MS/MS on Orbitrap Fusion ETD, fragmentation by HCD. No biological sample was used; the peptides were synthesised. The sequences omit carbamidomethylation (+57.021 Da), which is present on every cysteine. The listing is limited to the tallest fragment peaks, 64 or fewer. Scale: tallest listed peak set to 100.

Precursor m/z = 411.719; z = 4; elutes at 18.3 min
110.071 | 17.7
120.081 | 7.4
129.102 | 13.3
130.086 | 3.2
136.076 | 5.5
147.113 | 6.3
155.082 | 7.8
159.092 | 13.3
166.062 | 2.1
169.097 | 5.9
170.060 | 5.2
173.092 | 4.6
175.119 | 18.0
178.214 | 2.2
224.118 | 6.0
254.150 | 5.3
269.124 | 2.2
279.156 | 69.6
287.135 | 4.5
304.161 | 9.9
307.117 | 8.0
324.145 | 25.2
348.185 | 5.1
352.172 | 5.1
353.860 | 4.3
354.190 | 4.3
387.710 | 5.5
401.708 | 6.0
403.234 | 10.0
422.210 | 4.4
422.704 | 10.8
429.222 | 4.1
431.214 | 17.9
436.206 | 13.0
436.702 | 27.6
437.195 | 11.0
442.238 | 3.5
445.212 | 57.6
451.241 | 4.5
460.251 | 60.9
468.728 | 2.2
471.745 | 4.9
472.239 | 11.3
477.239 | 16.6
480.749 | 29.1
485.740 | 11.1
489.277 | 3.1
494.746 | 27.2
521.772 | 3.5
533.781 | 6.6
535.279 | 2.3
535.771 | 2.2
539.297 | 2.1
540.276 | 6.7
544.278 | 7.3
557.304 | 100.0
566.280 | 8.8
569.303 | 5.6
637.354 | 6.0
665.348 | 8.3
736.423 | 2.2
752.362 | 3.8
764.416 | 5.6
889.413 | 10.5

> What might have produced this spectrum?
WHTGNRHVVPGVER (0.99)

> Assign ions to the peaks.
175.119  y_1+
304.161  y_2+
403.234  y_3+
460.251  y_4+
557.304  y_5+
279.156  y_5++
324.145  b_2+
752.362  b_6+
889.413  b_7+
445.212  b_7++
494.746  b_8++
544.278  b_9++
287.135  y_2-NH3+
442.238  y_4-H2O+
539.297  y_5-H2O+
540.276  y_5-NH3+
436.206  b_7-H2O++
436.702  b_7-NH3++
485.740  b_8-H2O++
535.279  b_9-H2O++
535.771  b_9-NH3++
155.082  int PG
254.150  int VPG
429.222  int TGNR
110.071  imm H
159.092  imm W

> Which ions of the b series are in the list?
b2, b6, b7, b8 and b9.